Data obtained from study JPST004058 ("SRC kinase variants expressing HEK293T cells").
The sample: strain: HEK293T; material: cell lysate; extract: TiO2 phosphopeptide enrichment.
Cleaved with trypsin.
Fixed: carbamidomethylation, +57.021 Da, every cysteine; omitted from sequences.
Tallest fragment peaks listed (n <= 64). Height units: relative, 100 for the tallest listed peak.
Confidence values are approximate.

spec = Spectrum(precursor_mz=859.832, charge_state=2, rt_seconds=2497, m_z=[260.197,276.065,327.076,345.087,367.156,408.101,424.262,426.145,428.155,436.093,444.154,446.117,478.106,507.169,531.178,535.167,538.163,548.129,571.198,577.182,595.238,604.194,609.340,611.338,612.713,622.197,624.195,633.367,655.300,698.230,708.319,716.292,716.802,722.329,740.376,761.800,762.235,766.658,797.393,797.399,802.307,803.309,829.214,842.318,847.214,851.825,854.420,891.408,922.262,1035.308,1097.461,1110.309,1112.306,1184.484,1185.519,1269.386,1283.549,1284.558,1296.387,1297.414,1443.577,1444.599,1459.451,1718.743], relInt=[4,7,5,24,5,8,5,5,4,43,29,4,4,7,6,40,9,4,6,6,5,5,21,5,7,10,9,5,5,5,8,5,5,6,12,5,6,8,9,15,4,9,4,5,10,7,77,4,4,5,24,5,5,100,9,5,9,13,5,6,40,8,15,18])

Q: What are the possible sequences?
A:
1. DCCVSY[Phospho]GGMWYLK, probability 0.99

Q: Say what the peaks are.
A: 260.20 (y2) | 609.34 (y4) | 740.38 (y5) | 797.40 (y6) | 854.42 (y7) | 1097.46 (y8) | 1184.48 (y9) | 1283.55 (y10) | 1443.58 (y11) | 802.31 (y12++) | 276.07 (b2) | 436.09 (b3) | 535.17 (b4) | 622.20 (b5) | 1110.31 (b9) | 1296.39 (b10) | 1459.45 (b11) | 604.19 (b5-H2O) | 847.21 (b6-H2O) | 408.10 (a3) | 507.17 (a4) | 1284.56 (y10 iso1)

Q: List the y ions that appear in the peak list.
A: y2, y4, y5, y6, y7, y8, y9, y10, y11 and y12.